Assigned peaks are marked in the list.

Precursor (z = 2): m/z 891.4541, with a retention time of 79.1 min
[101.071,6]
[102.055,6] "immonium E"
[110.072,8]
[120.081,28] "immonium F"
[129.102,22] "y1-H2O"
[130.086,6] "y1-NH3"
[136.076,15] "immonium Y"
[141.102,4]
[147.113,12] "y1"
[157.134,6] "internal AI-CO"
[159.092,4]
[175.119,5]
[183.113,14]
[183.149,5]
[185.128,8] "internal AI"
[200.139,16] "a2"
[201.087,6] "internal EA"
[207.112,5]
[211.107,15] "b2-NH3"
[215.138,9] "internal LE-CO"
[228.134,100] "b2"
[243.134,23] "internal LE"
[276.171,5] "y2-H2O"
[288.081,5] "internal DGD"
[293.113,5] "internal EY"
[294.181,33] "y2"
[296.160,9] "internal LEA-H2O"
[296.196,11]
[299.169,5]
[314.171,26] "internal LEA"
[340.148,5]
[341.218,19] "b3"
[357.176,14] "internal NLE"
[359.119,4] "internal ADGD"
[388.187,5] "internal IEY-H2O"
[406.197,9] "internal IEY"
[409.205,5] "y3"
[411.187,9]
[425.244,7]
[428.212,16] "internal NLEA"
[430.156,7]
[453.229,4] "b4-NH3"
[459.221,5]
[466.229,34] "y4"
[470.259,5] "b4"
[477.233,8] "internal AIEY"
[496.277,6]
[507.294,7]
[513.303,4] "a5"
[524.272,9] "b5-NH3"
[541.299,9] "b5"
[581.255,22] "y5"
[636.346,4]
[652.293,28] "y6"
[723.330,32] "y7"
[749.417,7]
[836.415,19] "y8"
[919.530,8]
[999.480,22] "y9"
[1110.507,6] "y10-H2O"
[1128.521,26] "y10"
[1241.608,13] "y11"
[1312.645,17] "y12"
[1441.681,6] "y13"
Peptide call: LNLEAIEYLAADGDFK
Probability correct: 0.99
Elemental formula: C81H124N18O27
Calculated mass: 1780.8883 Da
Bond coverage: 14 of 15
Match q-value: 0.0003
Protein: Galectin (Q7M2S1)
Observed mass: 1780.894 Da
Stretches of unproven order: L1-N2

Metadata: Sample from Sus scrofa domesticus. Experimental condition: strain: primary endometrial cells; material: extracellular vesicles from cell culture medium; medium: DMEM without fetal bovine serum. Protease: trypsin. Mass spectrometer: Q Exactive.